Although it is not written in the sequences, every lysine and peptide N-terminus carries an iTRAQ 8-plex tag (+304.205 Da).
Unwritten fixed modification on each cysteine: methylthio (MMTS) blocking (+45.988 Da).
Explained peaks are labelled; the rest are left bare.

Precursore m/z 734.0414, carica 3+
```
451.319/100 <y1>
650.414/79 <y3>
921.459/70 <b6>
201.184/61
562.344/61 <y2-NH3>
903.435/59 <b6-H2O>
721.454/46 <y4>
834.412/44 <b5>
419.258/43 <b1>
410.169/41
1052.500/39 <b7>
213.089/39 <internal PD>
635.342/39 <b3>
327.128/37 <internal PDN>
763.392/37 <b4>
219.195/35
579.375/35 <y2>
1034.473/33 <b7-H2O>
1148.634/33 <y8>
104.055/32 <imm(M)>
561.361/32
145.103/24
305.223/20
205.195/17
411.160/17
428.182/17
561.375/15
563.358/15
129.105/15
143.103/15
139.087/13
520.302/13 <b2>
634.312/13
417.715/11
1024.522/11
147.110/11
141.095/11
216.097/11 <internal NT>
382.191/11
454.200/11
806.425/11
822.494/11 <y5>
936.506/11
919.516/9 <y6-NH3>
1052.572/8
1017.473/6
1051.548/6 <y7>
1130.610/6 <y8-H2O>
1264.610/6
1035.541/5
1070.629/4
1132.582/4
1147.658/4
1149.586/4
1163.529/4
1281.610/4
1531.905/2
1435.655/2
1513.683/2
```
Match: NTDQASMPDNTAAQK
Certainty: 99%
Modified residues: only the fixed ones; Chemical formula: C76[13C]14H150N26[15N]2O33S; Theoretical neutral mass: 2199.1051 Da; Error: -1.2 ppm; Intensity explained: 64%

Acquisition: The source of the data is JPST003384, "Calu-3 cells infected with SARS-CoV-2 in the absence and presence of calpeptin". The sample was taken from Homo sapiens. Sample conditions: strain: Calu-3; material: cells. Digest: trypsin. The instrument in this experiment was TripleTOF 5600.